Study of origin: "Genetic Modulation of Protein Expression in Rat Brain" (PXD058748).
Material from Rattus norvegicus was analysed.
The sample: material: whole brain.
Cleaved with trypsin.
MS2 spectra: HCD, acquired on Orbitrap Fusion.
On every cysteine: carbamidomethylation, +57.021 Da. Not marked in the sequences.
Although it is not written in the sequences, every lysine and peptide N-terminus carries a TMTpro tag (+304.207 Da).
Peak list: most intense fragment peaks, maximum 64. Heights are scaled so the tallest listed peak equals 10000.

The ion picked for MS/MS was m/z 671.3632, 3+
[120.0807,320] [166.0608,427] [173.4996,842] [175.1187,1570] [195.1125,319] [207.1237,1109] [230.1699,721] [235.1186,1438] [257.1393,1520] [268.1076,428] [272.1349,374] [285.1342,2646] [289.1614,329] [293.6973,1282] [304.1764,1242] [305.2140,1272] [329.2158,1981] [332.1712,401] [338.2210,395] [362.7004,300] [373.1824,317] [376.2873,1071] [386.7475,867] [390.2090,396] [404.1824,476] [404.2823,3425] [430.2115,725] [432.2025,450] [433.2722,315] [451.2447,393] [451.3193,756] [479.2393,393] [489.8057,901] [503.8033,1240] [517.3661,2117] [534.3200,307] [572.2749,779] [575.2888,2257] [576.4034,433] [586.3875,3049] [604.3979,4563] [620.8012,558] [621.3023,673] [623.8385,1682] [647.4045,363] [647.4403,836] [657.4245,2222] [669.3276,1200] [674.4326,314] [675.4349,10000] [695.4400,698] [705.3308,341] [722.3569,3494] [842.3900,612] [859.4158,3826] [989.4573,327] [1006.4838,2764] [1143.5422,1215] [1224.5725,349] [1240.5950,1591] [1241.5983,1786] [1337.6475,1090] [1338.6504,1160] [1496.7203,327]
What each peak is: 175.12 (y1), 289.16 (y2), 390.21 (y3), 575.29 (y5), 722.36 (y6), 859.42 (y7), 430.21 (y7(2+)), 1006.48 (y8), 1143.54 (y9), 572.27 (y9(2+)), 1240.60 (y10), 620.80 (y10(2+)), 1337.65 (y11), 669.33 (y11(2+)), 404.28 (b1), 517.37 (b2), 604.40 (b3), 675.43 (b4), 503.80 (b7(2+)), 272.13 (y2-17), 373.18 (y3-17), 705.33 (y6-17), 842.39 (y7-17), 989.46 (y8-17), 586.39 (b3-18), 657.42 (b4-18), 376.29 (a1), 576.40 (a3), 647.44 (a4), 195.11 (internal-PP), 207.12 (internal-PH-28), 235.12 (internal-PH), 257.14 (internal-HF-28), 285.13 (internal-HF), 332.17 (internal-PPH), 432.20 (internal-FHF), 479.24 (internal-PPHF), 120.08 (Imm-F), 305.21 (intact tag), 621.30 (y10(2+) iso1), 1241.60 (y10 iso1), 1338.65 (y11 iso1)
Proposed sequence: VLSAPPHFHFGQTNR
Confidence in the match: high
Mods: only the fixed ones
Calculated monoisotopic mass: 2011.0713 Da
Precursor error: -1.7 ppm
Matched intensity: 81%
Backbone bonds with an ion: 13 of 14
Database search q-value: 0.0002
Precursor neutral mass: 2011.068 Da